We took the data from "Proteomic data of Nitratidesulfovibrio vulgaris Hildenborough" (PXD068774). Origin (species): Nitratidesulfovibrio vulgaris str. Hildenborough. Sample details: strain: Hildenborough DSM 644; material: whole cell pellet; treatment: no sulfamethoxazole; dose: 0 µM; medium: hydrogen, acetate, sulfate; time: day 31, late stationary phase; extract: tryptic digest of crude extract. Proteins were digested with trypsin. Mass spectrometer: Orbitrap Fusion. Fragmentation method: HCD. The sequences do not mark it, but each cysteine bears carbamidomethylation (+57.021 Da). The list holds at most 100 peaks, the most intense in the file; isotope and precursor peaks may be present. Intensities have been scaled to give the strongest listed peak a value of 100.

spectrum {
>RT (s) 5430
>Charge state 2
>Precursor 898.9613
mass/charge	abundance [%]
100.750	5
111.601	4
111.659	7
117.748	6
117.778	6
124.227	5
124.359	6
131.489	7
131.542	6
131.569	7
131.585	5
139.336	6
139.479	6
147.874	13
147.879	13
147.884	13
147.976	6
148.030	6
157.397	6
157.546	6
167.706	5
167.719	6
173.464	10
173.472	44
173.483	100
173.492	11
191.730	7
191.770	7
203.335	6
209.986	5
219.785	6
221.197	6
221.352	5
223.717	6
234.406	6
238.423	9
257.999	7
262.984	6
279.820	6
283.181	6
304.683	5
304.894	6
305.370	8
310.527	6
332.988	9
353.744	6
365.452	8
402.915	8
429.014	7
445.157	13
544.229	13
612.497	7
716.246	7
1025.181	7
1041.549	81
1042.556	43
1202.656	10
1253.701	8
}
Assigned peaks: 1041.549 is y9; 1253.701 is y11; 445.157 is b4; 544.229 is b5; 1042.556 is y9+i
Rank 1: DAEEVLVPYLAEHGVR 60%